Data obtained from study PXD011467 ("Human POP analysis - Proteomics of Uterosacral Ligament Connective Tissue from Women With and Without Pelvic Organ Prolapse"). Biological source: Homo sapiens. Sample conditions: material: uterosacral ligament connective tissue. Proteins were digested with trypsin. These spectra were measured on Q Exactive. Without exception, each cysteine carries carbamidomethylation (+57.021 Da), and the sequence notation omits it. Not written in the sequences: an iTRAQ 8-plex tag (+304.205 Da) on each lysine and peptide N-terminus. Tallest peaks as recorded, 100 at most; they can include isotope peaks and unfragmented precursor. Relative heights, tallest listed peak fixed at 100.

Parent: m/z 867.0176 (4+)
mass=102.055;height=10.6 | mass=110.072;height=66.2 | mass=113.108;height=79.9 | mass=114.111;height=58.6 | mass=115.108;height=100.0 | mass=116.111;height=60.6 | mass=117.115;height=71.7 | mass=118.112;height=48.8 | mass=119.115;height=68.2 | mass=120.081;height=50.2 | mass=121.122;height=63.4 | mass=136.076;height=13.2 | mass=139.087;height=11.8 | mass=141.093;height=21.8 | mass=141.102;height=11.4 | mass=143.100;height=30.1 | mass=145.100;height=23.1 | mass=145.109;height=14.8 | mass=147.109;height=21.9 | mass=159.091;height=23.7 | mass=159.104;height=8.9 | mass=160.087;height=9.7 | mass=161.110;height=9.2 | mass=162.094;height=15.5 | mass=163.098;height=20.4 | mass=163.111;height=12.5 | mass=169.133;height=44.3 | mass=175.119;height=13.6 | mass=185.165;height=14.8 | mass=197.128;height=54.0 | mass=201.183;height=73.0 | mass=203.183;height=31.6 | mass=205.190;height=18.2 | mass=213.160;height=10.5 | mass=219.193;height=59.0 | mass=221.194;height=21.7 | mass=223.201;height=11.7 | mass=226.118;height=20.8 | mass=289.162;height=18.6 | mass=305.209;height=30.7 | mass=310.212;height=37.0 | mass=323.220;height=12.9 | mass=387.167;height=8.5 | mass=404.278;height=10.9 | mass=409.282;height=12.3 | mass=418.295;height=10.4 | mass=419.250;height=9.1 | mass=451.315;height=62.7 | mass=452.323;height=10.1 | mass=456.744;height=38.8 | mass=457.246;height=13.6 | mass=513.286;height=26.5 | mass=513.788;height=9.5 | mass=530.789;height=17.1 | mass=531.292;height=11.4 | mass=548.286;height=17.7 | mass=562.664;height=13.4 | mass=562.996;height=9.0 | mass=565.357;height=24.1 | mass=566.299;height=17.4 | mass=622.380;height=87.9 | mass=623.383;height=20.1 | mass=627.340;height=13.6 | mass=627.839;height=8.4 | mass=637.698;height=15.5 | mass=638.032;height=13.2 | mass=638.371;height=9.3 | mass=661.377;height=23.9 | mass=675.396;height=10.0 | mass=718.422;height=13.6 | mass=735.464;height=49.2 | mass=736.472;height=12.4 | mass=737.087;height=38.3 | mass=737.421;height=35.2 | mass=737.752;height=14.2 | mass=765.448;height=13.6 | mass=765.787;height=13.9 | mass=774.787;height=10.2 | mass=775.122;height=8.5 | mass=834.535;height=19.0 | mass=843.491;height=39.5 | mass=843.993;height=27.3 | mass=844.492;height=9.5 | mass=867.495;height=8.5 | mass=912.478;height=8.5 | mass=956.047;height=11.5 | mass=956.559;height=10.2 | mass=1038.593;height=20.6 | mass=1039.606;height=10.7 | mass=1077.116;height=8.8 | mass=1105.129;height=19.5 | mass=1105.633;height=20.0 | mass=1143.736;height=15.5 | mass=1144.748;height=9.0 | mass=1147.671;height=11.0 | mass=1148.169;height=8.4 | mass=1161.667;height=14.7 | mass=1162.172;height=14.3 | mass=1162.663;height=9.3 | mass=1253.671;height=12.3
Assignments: 451.315 (y1 +K), 565.357 (y2 +N), 622.380 (y3 +G), 735.464 (y4 +L), 834.535 (y5 +V), 1143.736 (y8 +PVL), 419.250 (b1 +N), 548.286 (b2 +E), 661.377 (b3 +L), 912.478 (b5 +HN), 456.744 (b5++), 513.286 (b6++ +L), 1253.671 (b8 +LD), 627.340 (b8++), 843.491 (b9++ +K), 562.664 (b9+++), 956.047 (b11++ +PQ), 637.698 (b11+++), 675.396 (b12+++ +L), 1105.129 (b14++ +QG), 737.087 (b14+++), 1161.667 (b15++ +I), 774.787 (b15+++), 310.212 (int(IPV)), 409.282 (int(PVLV)), 102.055 (imm E), 110.072 (imm H), 305.209 (intact tag), 113.108 (reporter ion), 114.111 (reporter ion), 115.108 (reporter ion), 116.111 (reporter ion), 117.115 (reporter ion), 118.112 (reporter ion), 119.115 (reporter ion), 121.122 (reporter ion), 457.246 (b5++ isotope), 513.788 (b6++ isotope), 562.996 (b9+++ isotope), 623.383 (y3 isotope), 627.839 (b8++ isotope), 638.032 (b11+++ isotope), 638.371 (b11+++ 2nd isotope), 736.472 (y4 isotope), 737.421 (b14+++ isotope), 737.752 (b14+++ 2nd isotope), 775.122 (b15+++ isotope), 843.993 (b9++ isotope), 844.492 (b9++ 2nd isotope), 1105.633 (b14++ isotope), 1144.748 (y8 isotope), 1162.172 (b15++ isotope)
Ranking: {"NELHNLLDKPQLQGIPVLVLGNK": "99%"}
PTMs: only the fixed ones
Chemical formula: C136[13C]21H266N41[15N]3O42
Calculated mass: 3464.0647 Da
Explained intensity: 62%
Bond coverage: 16 of 22
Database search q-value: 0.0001
Neutral mass: 3464.041 Da
Order taken from the database: H4-N5, L7-D8, P10-Q11, Q13-G14, P16-L18